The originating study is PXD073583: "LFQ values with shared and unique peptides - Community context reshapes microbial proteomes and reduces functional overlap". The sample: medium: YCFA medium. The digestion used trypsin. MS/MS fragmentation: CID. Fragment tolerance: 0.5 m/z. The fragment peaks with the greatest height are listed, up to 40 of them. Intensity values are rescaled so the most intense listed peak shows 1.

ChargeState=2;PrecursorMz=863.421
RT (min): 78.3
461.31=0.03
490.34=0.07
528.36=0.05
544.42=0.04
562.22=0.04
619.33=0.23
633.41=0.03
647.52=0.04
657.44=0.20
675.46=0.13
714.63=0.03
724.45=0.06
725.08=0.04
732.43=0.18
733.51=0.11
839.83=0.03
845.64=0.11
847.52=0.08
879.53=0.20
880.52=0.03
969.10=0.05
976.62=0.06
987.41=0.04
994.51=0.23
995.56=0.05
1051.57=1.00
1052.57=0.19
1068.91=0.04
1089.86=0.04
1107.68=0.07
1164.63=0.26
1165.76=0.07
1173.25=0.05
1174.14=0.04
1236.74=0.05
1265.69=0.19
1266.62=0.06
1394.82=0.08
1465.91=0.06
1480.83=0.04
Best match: FLAETLGDFLEEDAR
How sure: 0.99
Share of listed intensity explained: 86%
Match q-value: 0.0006
Protein's organism: Butyrivibrio fibrisolvens
Neutral mass: 1724.827 Da
Ion assignments: 490.34 is y(4); 619.33 is y(5); 732.43 is y(6); 879.53 is y(7); 994.51 is y(8); 1051.57 is y(9); 1164.63 is y(10); 1265.69 is y(11); 633.41 is y(11)^2; 1394.82 is y(12); 1465.91 is y(13); 461.31 is b(4); 675.46 is b(6); 847.52 is b(8); 1107.68 is b(10); 1236.74 is b(11); 1480.83 is b(13); 724.45 is y(13)-H2O^2; 544.42 is b(5)-H2O; 657.44 is b(6)-H2O; 647.52 is a(6); 733.51 is y(6) 13C; 880.52 is y(7) 13C; 995.56 is y(8) 13C; 1052.57 is y(9) 13C; 1165.76 is y(10) 13C; 1266.62 is y(11) 13C